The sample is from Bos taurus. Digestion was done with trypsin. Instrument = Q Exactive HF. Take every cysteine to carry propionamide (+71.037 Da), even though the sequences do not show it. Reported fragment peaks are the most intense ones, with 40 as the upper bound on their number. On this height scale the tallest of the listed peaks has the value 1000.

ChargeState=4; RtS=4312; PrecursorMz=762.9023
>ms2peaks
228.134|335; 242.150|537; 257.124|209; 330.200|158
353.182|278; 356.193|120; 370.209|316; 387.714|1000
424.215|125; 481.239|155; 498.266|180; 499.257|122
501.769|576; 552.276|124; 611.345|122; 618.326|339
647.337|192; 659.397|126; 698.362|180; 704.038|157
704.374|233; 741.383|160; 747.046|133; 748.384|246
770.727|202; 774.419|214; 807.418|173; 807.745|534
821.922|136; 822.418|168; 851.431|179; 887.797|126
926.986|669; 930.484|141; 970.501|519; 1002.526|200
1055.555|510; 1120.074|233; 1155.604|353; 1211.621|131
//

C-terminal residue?
It is arginine (R).

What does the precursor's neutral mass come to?
M = (m/z − 1.00728) × 4 = 3047.580 Da.

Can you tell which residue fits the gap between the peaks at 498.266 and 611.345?
A residue mass of 113.084, that of leucine or isoleucine (L/I), matches the observed gap of 113.079.

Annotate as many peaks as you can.
659.397 → y5
330.200 → y5(2+)
774.419 → y6 +D
387.714 → y6(2+)
1002.526 → y8 +ID
501.769 → y8(2+)
748.384 → y12(2+)
499.257 → y12(3+)
821.922 → y13(2+) +F
926.986 → y15(2+) +PL
618.326 → y15(3+)
970.501 → y16(2+) +S
647.337 → y16(3+)
1055.555 → y18(2+) +GL
704.038 → y18(3+)
1120.074 → y19(2+) +E
747.046 → y19(3+)
770.727 → y20(3+) +A
242.150 → b3 +AAV
370.209 → b4 +Q
498.266 → b5 +Q
611.345 → b6 +L
353.182 → b4-NH3
481.239 → b5-NH3
228.134 → internal VQ
257.124 → internal QQ
356.193 → internal VQQ
704.374 → y18(3+) isotope
822.418 → y13(2+) isotope

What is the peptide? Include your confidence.
AAVQQLQAEGLSPLFHQLDIDDRQSIR [near certain]

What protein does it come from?
Carbonyl reductase [NADPH] 1 (CBR1, Q3SZD7), residues 45 to 71.

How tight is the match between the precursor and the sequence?
Compared with the calculated m/z (762.9020), the error amounts to +0.4 ppm.